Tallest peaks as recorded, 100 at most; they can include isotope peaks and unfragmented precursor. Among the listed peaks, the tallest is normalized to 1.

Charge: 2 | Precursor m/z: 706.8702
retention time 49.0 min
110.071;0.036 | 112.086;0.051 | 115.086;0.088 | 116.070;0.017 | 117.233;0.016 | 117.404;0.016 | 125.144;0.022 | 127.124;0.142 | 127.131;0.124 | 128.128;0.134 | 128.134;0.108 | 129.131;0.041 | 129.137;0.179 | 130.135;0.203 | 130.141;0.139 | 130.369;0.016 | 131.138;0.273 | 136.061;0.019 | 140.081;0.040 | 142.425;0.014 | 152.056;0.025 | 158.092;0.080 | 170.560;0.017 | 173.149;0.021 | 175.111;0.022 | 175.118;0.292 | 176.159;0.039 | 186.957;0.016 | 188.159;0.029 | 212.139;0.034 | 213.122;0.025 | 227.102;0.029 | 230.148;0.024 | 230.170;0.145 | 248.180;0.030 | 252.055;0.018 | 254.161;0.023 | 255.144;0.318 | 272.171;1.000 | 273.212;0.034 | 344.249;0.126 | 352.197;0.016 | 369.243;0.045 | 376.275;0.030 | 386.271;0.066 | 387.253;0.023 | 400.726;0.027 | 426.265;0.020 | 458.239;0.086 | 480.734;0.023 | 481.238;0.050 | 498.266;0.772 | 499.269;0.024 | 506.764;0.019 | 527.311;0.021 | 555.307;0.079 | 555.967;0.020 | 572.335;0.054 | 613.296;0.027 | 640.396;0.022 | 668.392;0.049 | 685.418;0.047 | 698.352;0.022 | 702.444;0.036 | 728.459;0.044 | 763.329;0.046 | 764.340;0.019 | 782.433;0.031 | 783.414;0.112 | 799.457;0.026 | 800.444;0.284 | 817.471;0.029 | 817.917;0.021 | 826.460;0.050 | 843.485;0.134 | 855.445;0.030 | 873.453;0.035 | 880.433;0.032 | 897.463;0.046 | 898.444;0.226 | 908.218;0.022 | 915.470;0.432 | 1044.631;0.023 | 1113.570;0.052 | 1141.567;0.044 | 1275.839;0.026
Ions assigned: 112.086 imm. R-NH3, 127.124 reporter, 127.131 reporter, 128.128 reporter, 128.134 reporter, 129.131 reporter, 129.137 reporter, 130.135 reporter, 130.141 reporter, 131.138 reporter, 158.092 y1-NH3, 175.118 y1, 227.102 internal-PE, 230.170 intact tag, 254.161 y2-H2O, 255.144 y2-NH3, 272.171 y2, 386.271 b1, 400.726 b5^2+, 426.265 b2-NH3, 458.239 b6^2+, 481.238 y4-NH3, 498.266 y4, 499.269 y4 M+1, 506.764 b7^2+, 555.307 b3-NH3, 572.335 b3, 613.296 y5, 668.392 b4-NH3, 685.418 b4, 698.352 prec-NH3^2+, 782.433 b5-H2O, 783.414 b5-NH3, 800.444 b5, 897.463 b6-H2O, 898.444 b6-NH3, 915.470 b6, 1113.570 a8, 1141.567 b8
Proposed sequence: (tmt)-RGELDDPEPR [very high, 99%]
Monoisotopic mass: 1411.7258 Da
Precursor mass error: +0.0 ppm
Intensity explained: 79%
Backbone bonds with an ion: 8 of 9

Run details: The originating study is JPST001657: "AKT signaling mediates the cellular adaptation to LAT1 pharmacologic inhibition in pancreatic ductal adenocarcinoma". Organism of origin: Homo sapiens. Sample conditions: strain: MIA PaCa-2; material: cells. Peptides were produced with trypsin as the protease. Analysis was carried out on Q Exactive.